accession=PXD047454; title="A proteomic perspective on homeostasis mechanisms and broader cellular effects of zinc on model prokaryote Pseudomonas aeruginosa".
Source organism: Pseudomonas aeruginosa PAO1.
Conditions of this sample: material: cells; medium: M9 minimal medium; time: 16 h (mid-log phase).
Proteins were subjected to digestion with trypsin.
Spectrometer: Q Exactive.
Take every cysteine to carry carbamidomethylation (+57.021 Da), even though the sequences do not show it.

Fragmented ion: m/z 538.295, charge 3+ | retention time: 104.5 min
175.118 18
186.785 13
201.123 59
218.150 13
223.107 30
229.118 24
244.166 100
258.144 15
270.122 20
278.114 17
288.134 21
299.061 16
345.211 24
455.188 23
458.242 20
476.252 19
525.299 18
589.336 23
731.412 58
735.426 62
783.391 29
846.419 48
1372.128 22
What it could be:
- VKPNAGDTVAAIMTPK - highly likely
Modifications: none
Molecular formula: C70H121N19O22S
Calculated mass: 1611.8654 Da
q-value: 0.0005
Neutral mass: 1611.863 Da
Residues the ladder does not order: V1-T8, P15-K16
Peak assignments: 244.166 y2; 345.211 y3; 455.188 int. PNAGD; 458.242 y4-H2O; 476.252 y4; 589.336 y5; 731.412 y7; 783.391 b8